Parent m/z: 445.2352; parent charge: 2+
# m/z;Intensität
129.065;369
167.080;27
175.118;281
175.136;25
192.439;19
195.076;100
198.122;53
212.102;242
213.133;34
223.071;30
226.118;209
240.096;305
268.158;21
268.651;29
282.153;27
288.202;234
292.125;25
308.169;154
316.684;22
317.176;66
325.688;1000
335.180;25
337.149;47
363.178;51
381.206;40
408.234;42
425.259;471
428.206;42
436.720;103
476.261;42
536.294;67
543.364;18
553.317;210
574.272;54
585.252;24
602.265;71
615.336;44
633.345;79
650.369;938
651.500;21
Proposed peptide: [-17.0265]-QQPQHIR (0.99)
PTMs: cyclisation to pyroglutamate on the N-terminus | Formula: C38H60N14O11 | Cleavages seen: 5 of 6 | Protein match: Vitellogenin-6 (vit-6, P18948) | Protein positions: 599-605 | Precursor neutral mass: 888.456 Da | Residues whose order the peaks leave open: Q1-Q2
Fragment annotation: {"175.12": "y1", "198.12": "internal QP-CO", "212.10": "a2", "223.07": "b2-NH3", "226.12": "internal QP", "240.10": "b2", "268.65": "y4-NH3++", "288.20": "y2", "317.18": "y5-NH3++", "325.69": "y5++", "337.15": "b3", "363.18": "internal PQH", "381.21": "y6-NH3++", "408.23": "y3-NH3", "425.26": "y3", "436.72": "p-NH3++", "476.26": "internal PQHI", "536.29": "y4-NH3", "553.32": "y4", "574.27": "a5", "602.27": "b5", "633.35": "y5-NH3", "650.37": "y5"}

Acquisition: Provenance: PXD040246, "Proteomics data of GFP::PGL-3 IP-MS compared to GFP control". Sample source (organism): Caenorhabditis elegans. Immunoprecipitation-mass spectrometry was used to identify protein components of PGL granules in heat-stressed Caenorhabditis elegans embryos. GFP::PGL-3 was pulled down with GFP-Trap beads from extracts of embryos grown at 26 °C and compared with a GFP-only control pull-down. Sample conditions: material: embryos; treatment: heat stress (26 °C); extract: GFP-Trap immunoprecipitation. Proteins were cut into peptides with trypsin. Recorded with HCD fragmentation (instrument: Orbitrap Exploris 480).